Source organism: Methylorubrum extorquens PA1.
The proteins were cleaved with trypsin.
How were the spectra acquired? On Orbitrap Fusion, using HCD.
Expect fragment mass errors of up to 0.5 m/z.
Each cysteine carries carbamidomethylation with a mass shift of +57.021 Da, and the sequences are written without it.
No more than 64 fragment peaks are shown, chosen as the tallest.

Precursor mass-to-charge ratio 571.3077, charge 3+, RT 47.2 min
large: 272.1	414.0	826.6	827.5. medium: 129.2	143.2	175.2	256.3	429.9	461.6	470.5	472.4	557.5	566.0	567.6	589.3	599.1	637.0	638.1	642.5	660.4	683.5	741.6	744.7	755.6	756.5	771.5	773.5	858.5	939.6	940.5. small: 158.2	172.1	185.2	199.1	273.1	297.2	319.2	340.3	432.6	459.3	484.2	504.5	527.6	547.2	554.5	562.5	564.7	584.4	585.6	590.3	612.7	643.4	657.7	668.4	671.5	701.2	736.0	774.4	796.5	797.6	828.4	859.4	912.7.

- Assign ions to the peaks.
  y1 175.2 | y2 272.1 | y5 589.3 | y6 660.4 | y7 773.5 | b5 584.4 | b8 826.6 | b8 2+ 414.0 | b9 939.6 | b11 2+ 562.5 | y1-NH3 158.2 | y6-H2O 642.5 | a1 129.2 | b9 2+ or y9-H2O 2+ 470.5 | b7 or y7-H2O 755.6 | y5 isotope 590.3 | y6-H2O isotope 643.4 | y7 isotope 774.4 | b9 isotope 940.5

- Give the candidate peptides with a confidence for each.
    RNEALGNAILATTDPR, high, 99%

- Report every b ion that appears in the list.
  b5, b8, b9 and b11.